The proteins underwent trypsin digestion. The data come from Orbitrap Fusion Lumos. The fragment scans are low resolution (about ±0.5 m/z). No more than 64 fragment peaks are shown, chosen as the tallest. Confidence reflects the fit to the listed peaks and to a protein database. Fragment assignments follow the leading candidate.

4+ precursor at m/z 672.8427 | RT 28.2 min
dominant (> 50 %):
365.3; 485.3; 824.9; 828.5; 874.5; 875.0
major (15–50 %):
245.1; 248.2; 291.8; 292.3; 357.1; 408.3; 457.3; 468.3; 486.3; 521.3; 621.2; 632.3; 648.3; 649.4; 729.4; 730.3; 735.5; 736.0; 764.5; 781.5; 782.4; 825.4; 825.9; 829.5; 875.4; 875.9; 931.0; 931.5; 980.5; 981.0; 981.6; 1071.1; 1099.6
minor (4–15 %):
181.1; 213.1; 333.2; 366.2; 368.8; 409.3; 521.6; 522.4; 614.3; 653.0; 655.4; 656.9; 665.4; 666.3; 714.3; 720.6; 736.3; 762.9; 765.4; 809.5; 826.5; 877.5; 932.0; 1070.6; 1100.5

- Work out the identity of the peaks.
  874.5 = y14²⁺; 485.3 = b4; 824.9 = y13²⁺; 365.3 = b6²⁺; 828.5 = b7; 729.4 = b6; 291.8 = b5²⁺; 408.3 = y3; 764.5 = y6; 521.3 = y4; 649.4 = y5; 781.5 = y12²⁺; 931.0 = y15²⁺; 468.3 = b4-NH3; 486.3 = b4 M+1; 457.3 = a4; 829.5 = b7 M+1; 248.2 = y2; 632.3 = y5-NH3; 980.5 = y16²⁺; 765.4 = y6 M+1; 409.3 = y3 M+1; 655.4 = y10²⁺; 877.5 = y7

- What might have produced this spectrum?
  1. KQEVPM[Oxidation]VIVSHDREFLDQLC[Carbamidomethyl]TK (confidence 0.99)

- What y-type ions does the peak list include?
  y2, y3, y4, y5, y6, y7, y10, y12, y13, y14, y15 and y16.

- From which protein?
  ABC transporter domain-containing protein (CHLRE_08g372250v5, A0A2K3DH98), residues 324 to 345.

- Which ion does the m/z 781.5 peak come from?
  Peak at m/z 781.5, assigned y12²⁺: the last 12 residues (HDREFLDQLCTK), charge 2+.